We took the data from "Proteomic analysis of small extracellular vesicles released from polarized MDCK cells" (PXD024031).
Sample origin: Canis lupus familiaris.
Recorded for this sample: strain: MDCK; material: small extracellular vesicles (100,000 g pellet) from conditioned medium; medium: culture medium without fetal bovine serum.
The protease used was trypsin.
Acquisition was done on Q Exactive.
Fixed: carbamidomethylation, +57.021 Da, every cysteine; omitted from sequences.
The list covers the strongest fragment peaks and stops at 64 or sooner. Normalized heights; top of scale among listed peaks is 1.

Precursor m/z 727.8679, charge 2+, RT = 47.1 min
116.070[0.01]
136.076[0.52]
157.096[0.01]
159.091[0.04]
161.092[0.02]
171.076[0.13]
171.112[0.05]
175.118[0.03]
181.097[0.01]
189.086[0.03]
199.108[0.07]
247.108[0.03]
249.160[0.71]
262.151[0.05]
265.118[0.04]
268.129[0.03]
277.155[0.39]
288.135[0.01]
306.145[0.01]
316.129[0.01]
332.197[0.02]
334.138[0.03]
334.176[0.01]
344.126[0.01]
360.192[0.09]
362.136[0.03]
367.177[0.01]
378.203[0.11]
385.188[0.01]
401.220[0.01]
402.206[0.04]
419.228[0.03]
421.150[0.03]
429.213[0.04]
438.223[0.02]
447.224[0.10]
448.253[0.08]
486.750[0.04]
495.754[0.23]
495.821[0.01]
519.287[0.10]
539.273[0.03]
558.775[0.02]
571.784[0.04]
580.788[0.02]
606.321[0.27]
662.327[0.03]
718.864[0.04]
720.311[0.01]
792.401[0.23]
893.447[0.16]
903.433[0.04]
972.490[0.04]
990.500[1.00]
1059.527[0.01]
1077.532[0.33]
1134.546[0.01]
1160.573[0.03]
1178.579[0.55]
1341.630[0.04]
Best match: LYTSPTWSASVSR
Chance of being right: 99%
Modifications: none | Precursor mass error: +0.8 ppm | Explained intensity: 91% | Backbone bonds with an ion: 10 of 12 | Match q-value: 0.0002 | Source protein: Galectin-3-binding protein (CANT1, A0A8C0RWJ2) | Protein's organism: Canis lupus
Labelled peaks: 175.118 is y1, 262.151 is y2, 448.253 is y4, 519.287 is y5, 606.321 is y6, 792.401 is y7, 893.447 is y8, 447.224 is y8++, 990.500 is y9, 495.754 is y9++, 1077.532 is y10, 539.273 is y10++, 1178.579 is y11, 277.155 is b2, 378.203 is b3, 438.223 is y8-H2O++, 972.490 is y9-H2O, 486.750 is y9-H2O++, 1059.527 is y10-H2O, 1160.573 is y11-H2O, 580.788 is y11-H2O++, 360.192 is b3-H2O, 249.160 is a2, 718.864 is parent-H2O++, 161.092 is TS-CO internal, 171.076 is TS-H2O internal, 171.112 is PT-CO internal, 181.097 is PT-H2O internal, 189.086 is TS internal, 199.108 is PT internal, 247.108 is YT-H2O internal, 265.118 is YT internal, 288.135 is TW internal, 367.177 is PTW-H2O internal, 385.188 is PTW internal, 136.076 is imm Y, 159.091 is imm W